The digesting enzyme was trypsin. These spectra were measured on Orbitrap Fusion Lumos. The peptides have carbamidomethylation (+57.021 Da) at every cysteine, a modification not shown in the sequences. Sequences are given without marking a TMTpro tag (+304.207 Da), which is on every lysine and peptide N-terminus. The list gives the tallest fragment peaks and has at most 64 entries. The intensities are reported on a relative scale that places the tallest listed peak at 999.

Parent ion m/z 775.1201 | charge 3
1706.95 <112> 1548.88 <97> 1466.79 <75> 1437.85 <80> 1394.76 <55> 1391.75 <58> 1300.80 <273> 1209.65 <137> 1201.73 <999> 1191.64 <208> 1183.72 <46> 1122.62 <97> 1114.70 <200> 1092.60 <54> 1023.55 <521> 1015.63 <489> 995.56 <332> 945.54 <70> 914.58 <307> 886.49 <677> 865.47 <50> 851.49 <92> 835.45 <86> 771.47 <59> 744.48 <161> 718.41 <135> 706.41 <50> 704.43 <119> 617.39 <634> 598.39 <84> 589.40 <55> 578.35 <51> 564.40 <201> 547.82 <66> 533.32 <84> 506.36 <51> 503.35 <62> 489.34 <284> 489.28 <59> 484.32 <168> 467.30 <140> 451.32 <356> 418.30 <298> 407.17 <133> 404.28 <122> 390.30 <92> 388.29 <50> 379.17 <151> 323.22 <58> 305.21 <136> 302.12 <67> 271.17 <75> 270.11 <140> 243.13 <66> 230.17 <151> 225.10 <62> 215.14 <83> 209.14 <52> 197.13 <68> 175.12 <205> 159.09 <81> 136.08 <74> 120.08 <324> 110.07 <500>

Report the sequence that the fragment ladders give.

Precursor (3+) at m/z 775.1201: neutral mass 2322.338 Da.

y-ion ladder, read starting at the C-terminus, from H2O plus a proton (19.018):
y1 175.12: +156.10 = R
y(n) 484.32: +309.20 = a gap (residues unknown)
y(n) 744.48: +260.16 = tentatively F + L/I, order unknown
y(n) 914.58: +170.10 = tentatively A + V, or G + L/I, order unknown
y(n) 1015.63: +101.05 = T
y(n) 1114.70: +99.07 = V
y(n) 1201.73: +87.03 = S
y(n) 1300.80: +99.07 = V
y(n) 1437.85: +137.05 = H
y(n) 1706.95: +269.10 = a gap (residues unknown)
Step from the final y ion to the whole peptide (MH+): 616.40 = tentatively R + R, after taking off the terminal +304.21

b ladder (N-terminus first), start = proton (1.007):
b1 418.30: +417.29 = L/I with the terminal +304.21
b2 489.34: +71.04 = A
b3 617.39: +128.05 = Q
b5 771.47: +154.08 = tentatively G + P, order unknown
b6 886.49: +115.02 = D
b7 1023.55: +137.06 = H
b8 1122.62: +99.07 = V
b9 1209.65: +87.03 = S
b(n) 1466.79: +257.14 = tentatively R + T, order unknown

From b 1466.79, y 914.58 and the neutral mass: 57.02 = G
From b 1466.79, y 744.48 and the neutral mass: 113.08 = L/I

Partial sequence: LAQ[154.08 Da]DHVSVTGL[260.16 Da][309.20 Da]R. Each L may be isoleucine.

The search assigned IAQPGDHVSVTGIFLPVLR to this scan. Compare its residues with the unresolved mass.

154.08 = PG (calculated 154.074)
260.16 = FL (calculated 260.152)
309.20 = PVL (calculated 309.205)
Total: 2322.338 Da calculated, 2322.338 Da from the precursor.

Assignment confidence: almost certain
Peaks accounted for:
y1	175.12
y4	484.32
y6	744.48
y8	914.58
y9	1015.63
y10	1114.70
y11	1201.73
y12	1300.80
y13	1437.85
y16	1706.95
b1	418.30
b2	489.34
b3	617.39
b5	771.47
b6	886.49
b7	1023.55
b8	1122.62
b9	1209.65
b12	1466.79
y2-NH3	271.17
y4-NH3	467.30
y11-H2O	1183.72
b9-H2O	1191.64
b11-H2O	1391.75
a1	390.30
a3	589.40
a7	995.56
int PV	197.13
int PGD	270.11
int PGDH	407.17
immonium H	110.07
immonium F	120.08
cleaved tag	305.21